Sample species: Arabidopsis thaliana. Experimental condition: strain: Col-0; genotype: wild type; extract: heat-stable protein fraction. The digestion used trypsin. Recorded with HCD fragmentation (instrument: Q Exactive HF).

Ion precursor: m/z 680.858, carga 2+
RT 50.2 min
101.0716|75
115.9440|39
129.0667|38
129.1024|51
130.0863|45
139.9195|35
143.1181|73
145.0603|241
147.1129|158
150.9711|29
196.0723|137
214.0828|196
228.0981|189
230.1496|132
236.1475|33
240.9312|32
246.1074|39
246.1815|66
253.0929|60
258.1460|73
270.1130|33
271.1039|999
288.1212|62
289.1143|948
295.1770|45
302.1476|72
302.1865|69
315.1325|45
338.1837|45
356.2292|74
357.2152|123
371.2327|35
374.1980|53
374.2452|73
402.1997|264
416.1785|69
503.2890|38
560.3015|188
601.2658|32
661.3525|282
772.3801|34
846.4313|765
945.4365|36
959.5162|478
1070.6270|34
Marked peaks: 147.1129 y1, 246.1815 y2, 560.3015 y5, 661.3525 y6, 846.4313 y8, 959.5162 y9, 145.0603 b1, 289.1143 b3, 402.1997 b4, 129.1024 y1-H2O, 130.0863 y1-NH3, 356.2292 y3-H2O, 357.2152 y3-NH3, 772.3801 y7-NH3, 214.0828 b2-H2O, 271.1039 b3-H2O, 258.1460 internal-SGI, 288.1212 internal-TGE, 315.1325 internal-GEQ, 416.1785 internal-QTGE, 101.0716 Imm-Q
Candidates, best first:
#1 (carb)-TSGILGQTGEQVK (highly likely, 90%)
Calculated mass: 1359.6994 Da
Explained intensity: 79%
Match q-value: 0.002